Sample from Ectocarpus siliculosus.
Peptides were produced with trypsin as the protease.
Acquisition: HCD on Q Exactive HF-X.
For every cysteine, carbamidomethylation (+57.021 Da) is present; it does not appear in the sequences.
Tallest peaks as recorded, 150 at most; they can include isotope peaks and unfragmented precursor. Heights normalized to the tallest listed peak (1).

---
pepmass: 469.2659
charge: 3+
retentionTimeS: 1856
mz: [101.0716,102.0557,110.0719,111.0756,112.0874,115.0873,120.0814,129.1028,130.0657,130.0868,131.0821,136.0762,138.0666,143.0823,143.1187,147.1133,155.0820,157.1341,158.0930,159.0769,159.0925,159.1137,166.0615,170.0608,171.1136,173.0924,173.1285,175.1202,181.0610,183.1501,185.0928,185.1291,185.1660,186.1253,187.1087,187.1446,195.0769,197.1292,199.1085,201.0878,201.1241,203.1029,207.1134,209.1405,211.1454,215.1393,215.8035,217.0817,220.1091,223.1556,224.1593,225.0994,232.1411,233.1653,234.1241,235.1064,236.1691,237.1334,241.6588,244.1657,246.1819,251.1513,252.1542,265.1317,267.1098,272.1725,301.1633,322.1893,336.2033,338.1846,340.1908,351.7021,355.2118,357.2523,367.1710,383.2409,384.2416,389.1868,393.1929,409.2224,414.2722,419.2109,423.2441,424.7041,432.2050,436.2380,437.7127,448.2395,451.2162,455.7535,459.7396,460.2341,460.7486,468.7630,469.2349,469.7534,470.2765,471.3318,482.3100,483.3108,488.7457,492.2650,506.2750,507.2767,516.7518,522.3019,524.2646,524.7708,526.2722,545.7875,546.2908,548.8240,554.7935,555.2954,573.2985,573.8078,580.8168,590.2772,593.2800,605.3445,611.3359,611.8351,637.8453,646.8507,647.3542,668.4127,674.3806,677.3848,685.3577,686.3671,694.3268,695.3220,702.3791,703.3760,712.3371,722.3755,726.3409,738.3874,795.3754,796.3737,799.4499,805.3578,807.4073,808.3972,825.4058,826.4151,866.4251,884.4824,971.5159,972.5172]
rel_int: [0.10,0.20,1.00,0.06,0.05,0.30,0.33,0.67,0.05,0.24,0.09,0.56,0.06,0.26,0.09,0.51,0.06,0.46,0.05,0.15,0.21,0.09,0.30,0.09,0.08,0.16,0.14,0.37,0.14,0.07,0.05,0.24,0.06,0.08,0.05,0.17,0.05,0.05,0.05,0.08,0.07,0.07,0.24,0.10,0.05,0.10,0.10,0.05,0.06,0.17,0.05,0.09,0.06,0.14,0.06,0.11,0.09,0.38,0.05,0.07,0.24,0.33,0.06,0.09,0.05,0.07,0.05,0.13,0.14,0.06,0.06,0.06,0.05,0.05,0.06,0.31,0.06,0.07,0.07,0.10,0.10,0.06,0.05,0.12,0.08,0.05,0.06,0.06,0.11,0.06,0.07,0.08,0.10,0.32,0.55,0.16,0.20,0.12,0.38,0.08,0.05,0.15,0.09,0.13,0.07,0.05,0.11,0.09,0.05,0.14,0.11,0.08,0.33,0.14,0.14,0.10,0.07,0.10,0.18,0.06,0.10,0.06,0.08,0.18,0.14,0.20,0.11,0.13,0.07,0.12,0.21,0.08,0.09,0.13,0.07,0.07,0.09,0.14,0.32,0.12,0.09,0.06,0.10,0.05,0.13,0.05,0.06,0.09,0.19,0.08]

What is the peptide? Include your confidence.
* LALHSSESVVHVK: 0.99

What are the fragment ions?
imm. E = 102.0557, imm. H = 110.0719, imm. H 13C = 111.0756, y1-H2O = 129.1028, y1-NH3 = 130.0868, y1 = 147.1133, a2 = 157.1341, b2 = 185.1291, y4 2+ = 241.6588, y2 = 246.1819, ALH internal = 322.1893, VVH internal = 336.2033, LHS internal = 338.1846, y3 = 383.2409, y3 13C = 384.2416, ALHS internal = 409.2224, y4 = 482.3100, y4 13C = 483.3108, b5 = 522.3019, y10-H2O 2+ = 545.7875, y10-H2O 2+ 13C = 546.2908, y10 2+ = 554.7935, y10 2+ 13C = 555.2954, b11 2+ = 580.8168, y11 2+ = 611.3359, y11 2+ 13C = 611.8351, y12-H2O 2+ = 637.8453, y12 2+ = 646.8507, y12 2+ 13C = 647.3542, y6 = 668.4127, b7 = 738.3874, b8-H2O = 807.4073, b8 = 825.4058, b8 13C = 826.4151, y8 = 884.4824, y9 = 971.5159, y9 13C = 972.5172